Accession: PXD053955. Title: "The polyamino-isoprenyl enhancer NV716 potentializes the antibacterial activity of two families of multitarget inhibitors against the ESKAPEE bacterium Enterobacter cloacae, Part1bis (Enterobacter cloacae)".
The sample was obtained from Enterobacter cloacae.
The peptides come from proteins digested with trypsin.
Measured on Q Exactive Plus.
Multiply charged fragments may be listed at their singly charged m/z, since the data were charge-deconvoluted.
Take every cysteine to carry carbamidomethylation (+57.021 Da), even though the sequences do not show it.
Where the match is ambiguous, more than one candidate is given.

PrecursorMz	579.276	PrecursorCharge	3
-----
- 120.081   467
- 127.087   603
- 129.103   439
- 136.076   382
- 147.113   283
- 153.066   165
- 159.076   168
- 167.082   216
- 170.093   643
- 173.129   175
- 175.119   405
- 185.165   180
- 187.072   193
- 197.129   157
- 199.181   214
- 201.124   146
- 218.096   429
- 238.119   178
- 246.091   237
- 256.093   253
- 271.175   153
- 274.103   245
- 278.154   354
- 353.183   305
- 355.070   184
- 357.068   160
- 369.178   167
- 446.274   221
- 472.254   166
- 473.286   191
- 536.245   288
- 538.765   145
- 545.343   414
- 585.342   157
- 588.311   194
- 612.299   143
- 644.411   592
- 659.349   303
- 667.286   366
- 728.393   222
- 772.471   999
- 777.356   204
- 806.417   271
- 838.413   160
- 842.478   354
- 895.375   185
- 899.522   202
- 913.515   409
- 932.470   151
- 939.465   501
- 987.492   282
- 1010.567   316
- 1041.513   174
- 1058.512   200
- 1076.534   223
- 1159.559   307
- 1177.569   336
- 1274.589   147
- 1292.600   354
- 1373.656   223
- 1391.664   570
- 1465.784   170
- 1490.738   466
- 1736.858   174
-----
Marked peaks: 120.081 immonium F, 129.103 y1-H2O, 147.113 y1, 218.096 a2, 246.091 b2, 278.154 y2, 538.765 y9^2+, 838.413 y7, 939.465 y8, 1058.512 y9-H2O, 1159.559 y10-H2O, 1177.569 y10, 1274.589 y11-H2O, 1292.600 y11, 1373.656 y12-H2O, 1391.664 y12, 1490.738 y13
Call: NMVVDTHTANDFIMK
Assignment confidence: 0.99
Mods: none | Monoisotopic mass: 1734.8069 Da | Bond coverage: 9 of 14 | Observed mass: 1734.806 Da